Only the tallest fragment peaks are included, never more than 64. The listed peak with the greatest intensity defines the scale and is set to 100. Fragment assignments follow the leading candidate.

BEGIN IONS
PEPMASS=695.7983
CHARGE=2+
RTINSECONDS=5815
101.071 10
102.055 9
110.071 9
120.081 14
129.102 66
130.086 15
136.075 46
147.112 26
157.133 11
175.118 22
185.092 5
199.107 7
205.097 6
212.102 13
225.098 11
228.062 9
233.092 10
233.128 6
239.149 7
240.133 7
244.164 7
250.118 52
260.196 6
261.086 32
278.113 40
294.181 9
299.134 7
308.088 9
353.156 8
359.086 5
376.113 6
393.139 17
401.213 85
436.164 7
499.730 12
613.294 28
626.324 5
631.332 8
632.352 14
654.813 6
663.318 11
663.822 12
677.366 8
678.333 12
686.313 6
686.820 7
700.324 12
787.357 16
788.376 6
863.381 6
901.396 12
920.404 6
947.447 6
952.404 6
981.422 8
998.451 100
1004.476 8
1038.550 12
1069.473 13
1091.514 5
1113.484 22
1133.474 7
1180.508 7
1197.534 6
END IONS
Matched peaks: y1 +R at 175.118; y3 +PE at 401.213; y5 +PD at 613.294; y6 +S at 700.324; y7 +S at 787.357; y8 +N at 901.396; y9 +P at 998.451; y9^2 at 499.730; y10 +D at 1113.484; b2 +NY at 278.113; b3 +D at 393.139; y9-NH3 at 981.422; b2-NH3 at 261.086; b3-NH3 at 376.113; a2 at 250.118; int. SP at 185.092; int. PN at 212.102; int. PNS at 299.134; immonium E at 102.055; immonium Y at 136.075
Top candidate: NYDPNSSPDPER
Match confidence: 99%
Modifications: none | Precursor error: +1.7 ppm | Share of listed intensity explained: 55% | Protein's organism: Danio rerio | Stretches of unproven order: N1-Y2, P8-D9, P10-E11

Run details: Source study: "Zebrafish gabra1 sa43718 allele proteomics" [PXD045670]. Sampled organism(s): Danio rerio. Digest: trypsin. The peptides were measured on Q Exactive.